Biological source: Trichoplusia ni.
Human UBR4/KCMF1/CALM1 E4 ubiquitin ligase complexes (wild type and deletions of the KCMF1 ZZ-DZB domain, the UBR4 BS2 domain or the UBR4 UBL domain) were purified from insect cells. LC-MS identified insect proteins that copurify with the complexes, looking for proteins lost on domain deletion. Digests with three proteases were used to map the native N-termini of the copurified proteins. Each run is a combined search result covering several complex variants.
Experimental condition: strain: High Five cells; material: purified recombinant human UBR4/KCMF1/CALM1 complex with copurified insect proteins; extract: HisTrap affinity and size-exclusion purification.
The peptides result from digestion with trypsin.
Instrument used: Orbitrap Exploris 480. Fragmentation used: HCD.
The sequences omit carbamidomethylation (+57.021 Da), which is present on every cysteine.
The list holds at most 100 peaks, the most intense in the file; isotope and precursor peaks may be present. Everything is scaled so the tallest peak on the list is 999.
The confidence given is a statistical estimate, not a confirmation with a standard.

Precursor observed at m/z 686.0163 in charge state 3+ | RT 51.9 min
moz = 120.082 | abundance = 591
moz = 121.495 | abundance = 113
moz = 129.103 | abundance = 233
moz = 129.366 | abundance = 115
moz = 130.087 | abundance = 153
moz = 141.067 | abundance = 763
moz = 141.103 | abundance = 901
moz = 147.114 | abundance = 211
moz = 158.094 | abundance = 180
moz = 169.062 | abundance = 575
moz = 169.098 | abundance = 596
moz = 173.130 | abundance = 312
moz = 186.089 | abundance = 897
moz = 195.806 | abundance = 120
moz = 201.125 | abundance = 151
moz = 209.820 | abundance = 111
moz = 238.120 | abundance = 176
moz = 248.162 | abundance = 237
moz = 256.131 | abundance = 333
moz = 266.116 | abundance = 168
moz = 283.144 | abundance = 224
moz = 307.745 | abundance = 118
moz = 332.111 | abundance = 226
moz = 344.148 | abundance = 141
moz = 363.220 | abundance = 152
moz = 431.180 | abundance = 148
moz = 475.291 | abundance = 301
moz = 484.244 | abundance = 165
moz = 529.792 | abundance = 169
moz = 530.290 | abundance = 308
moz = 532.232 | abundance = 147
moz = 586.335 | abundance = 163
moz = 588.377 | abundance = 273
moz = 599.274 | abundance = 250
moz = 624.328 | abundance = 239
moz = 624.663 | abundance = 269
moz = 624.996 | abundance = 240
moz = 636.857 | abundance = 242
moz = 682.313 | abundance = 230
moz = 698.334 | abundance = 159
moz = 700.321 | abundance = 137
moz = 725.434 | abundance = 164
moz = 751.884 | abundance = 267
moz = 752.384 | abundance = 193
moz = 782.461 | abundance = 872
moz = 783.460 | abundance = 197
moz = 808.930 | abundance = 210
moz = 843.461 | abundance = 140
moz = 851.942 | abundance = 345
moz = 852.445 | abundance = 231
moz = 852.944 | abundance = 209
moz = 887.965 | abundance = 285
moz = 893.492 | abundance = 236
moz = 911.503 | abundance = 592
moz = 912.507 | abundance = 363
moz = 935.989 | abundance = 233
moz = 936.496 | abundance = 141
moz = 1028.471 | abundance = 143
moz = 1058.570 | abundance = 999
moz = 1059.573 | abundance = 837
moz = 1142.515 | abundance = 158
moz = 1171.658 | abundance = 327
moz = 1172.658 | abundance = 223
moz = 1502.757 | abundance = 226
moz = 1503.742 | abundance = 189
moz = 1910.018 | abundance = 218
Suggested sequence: ANPASLDDTLFEGHLNLTK [0.99]
Elemental formula: C90H142N24O31
Intensity explained: 81%
Bond coverage: 14 of 18
Taxon: Trichoplusia ni
Residues whose order the peaks leave open: A1-N2, S5-L6, N16-L17
Peak assignments: 147.114 y1 | 248.162 y2 | 475.291 y4 | 588.377 y5 | 725.434 y6 | 363.220 y6++ | 782.461 y7 | 911.503 y8 | 1058.570 y9 | 529.792 y9++ | 1171.658 y10 | 586.335 y10++ | 636.857 y11++ | 1502.757 y13 | 751.884 y13++ | 851.942 y15++ | 935.989 y17++ | 624.328 y17+++ | 186.089 b2 | 283.144 b3 | 129.103 y1-H2O | 130.087 y1-NH3 | 893.492 y8-H2O | 169.062 b2-NH3 | 266.116 b3-NH3 | 158.094 a2 | 141.103 PA-CO internal | 169.098 PA internal | 173.130 SL-CO internal | 201.125 SL internal | 238.120 PAS-H2O internal | 256.131 PAS internal | 332.111 DDT internal | 344.148 LDD internal | 431.180 SLDD internal | 484.244 PASLD internal | 599.274 PASLDD internal | 120.082 Imm-F | 624.663 y17+++ isotope | 624.996 y17+++ 2nd isotope | 752.384 y13++ isotope | 783.460 y7 isotope | 852.445 y15++ isotope | 852.944 y15++ 2nd isotope | 912.507 y8 isotope | 936.496 y17++ isotope | 1059.573 y9 isotope | 1172.658 y10 isotope